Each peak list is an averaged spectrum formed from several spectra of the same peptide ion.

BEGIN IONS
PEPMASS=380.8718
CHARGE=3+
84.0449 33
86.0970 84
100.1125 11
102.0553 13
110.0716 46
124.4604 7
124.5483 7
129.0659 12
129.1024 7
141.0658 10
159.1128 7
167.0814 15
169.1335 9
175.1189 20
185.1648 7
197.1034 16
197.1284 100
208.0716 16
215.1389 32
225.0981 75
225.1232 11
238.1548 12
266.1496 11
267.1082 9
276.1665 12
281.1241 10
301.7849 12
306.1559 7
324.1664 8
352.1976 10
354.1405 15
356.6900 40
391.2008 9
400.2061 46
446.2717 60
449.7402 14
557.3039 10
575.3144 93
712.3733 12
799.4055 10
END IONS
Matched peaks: 175.1189 y1 | 276.1665 y2 | 446.2717 y4 | 575.3144 y5 | 712.3733 y6 | 356.6900 y6^2+ | 799.4055 y7 | 400.2061 y7^2+ | 449.7402 y8^2+ | 557.3039 y5-H2O | 391.2008 y7-H2O^2+ | 225.1232 b2-H2O | 102.0553 a1 | 215.1389 a2 | 197.1034 SH-CO internal | 225.0981 SH internal | 267.1082 HE internal | 306.1559 VSH-H2O internal | 324.1664 VSH internal | 354.1405 SHE internal | 84.0449 immonium E-H2O | 86.0970 immonium L/I | 110.0716 immonium H
Proposed peptide: ELVSHEGLTR (99%)
PTMs: none
Formula: C48H81N15O17
Calculated monoisotopic mass: 1139.5935 Da
Intensity explained: 72%
Cleavages seen: 7 of 9
Source protein: Formyltetrahydrofolate deformylase (purU, P37051)
Location: 136-145
Species: Escherichia coli
Stretches of unproven order: E1-L2, G7-L8

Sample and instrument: The sample is from Escherichia coli. Dissociation method: HCD.